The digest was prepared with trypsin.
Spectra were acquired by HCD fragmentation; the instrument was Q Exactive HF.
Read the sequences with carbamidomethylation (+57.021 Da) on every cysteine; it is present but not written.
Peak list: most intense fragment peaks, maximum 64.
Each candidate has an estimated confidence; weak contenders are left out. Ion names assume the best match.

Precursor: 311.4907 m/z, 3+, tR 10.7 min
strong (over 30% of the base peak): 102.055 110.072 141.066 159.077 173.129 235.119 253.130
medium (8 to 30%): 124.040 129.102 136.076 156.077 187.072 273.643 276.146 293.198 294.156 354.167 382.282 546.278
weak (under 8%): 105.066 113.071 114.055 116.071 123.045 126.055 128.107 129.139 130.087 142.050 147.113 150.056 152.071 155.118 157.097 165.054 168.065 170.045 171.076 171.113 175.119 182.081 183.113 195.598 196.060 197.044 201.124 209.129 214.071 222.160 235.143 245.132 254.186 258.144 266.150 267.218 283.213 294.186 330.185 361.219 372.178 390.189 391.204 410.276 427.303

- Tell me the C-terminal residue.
  Histidine [H].

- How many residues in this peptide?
  Its length is 9 residues.

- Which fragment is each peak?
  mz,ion
156.077,y1 +H
253.130,y2 +P
390.189,y3 +H
195.598,y3^2
245.132,y4^2 +V
546.278,y5 +G
273.643,y5^2
330.185,y6^2 +I
187.072,b2 +GE
235.119,y2-18
372.178,y3-18
159.077,a2
258.144,internal SIG
294.156,internal GVH
102.055,imm E
110.072,imm H

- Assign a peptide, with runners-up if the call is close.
  GESIGVHPH
ID confidence: 99%

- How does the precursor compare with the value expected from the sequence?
  The m/z should be 311.4910 in theory, so the error is -1.0 ppm.